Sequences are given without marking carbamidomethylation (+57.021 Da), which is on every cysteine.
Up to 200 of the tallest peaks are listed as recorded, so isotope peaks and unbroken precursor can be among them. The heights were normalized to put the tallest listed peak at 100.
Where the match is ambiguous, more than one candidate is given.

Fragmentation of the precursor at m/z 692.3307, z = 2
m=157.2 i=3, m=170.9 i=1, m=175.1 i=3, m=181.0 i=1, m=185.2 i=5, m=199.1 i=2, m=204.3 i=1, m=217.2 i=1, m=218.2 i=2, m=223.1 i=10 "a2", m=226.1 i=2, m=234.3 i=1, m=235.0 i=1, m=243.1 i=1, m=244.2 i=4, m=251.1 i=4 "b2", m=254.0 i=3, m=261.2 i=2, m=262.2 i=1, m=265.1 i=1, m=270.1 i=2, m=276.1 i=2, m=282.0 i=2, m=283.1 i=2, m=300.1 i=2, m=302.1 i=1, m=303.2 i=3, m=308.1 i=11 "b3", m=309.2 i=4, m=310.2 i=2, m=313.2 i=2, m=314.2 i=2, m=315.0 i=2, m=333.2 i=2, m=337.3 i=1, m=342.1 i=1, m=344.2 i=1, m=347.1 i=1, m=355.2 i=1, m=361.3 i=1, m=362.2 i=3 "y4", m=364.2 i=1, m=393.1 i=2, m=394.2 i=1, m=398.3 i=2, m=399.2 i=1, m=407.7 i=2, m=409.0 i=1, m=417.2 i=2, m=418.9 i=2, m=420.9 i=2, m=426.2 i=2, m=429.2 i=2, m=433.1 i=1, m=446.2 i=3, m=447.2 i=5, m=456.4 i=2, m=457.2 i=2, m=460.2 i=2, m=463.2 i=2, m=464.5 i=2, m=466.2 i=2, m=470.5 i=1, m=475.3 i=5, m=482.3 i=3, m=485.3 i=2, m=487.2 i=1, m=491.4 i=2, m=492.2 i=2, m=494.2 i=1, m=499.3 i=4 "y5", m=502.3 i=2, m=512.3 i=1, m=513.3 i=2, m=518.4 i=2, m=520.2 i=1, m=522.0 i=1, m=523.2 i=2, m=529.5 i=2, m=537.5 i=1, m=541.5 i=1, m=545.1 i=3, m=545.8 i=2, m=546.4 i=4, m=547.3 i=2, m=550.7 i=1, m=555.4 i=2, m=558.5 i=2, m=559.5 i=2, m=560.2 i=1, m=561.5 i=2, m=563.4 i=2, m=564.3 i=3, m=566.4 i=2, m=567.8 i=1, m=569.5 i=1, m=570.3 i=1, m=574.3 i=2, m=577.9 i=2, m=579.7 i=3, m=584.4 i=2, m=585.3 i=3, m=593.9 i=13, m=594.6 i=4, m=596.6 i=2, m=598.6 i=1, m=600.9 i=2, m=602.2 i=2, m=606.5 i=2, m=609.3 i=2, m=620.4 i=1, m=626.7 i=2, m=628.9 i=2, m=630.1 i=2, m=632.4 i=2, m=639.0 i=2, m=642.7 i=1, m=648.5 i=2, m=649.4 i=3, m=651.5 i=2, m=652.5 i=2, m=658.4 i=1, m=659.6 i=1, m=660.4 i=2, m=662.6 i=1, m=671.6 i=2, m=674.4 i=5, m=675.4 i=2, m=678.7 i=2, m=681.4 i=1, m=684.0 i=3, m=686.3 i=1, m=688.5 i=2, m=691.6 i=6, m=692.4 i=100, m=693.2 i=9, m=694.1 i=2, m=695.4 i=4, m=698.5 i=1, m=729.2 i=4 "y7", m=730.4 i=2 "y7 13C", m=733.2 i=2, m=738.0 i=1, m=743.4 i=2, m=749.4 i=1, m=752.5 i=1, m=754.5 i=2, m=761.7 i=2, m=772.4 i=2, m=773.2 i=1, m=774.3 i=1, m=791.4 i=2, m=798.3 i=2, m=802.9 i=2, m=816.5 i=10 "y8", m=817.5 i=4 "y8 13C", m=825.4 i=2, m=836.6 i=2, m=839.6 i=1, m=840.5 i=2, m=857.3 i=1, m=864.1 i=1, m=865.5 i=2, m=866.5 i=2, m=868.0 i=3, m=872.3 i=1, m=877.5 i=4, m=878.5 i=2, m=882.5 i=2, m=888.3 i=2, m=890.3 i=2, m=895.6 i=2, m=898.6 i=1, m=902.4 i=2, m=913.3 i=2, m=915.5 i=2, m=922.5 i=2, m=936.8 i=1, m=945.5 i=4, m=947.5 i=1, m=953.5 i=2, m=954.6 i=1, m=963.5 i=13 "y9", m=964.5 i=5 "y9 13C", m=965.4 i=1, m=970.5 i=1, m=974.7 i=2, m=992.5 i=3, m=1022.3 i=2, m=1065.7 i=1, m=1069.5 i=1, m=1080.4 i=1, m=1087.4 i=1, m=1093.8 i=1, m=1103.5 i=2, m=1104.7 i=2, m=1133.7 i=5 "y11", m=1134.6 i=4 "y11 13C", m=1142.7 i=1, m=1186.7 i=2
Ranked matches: {"SYGIFSTEHGASK": "98%"}
Modifications: none
Chemical formula: C61H90N16O21
Error: +0.1 ppm
Share of listed intensity explained: 14%
Bond coverage: 7 of 12
Order taken from the database: S1-Y2, T7-E8, G10-K13

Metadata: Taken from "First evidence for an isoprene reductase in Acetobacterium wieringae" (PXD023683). An anaerobic enrichment culture dominated by Acetobacterium wieringae (with a minor Comamonas sp.) was grown on H2/bicarbonate with or without isoprene to find proteins involved in isoprene reduction to methylbutene. Label-free comparative metaproteomics of replicate cultures from both conditions was combined with metagenome-assembled genomes. Conditions of this sample: organism: enrichment culture (Acetobacterium wieringae and Comamonas sp.); material: cells; medium: H2/bicarbonate minimal medium; treatment: isoprene; time: 10 days. The sample was digested using trypsin. Acquisition details: instrument Orbitrap Fusion Lumos, fragmentation HCD. Expect fragment mass errors of up to 0.5 m/z.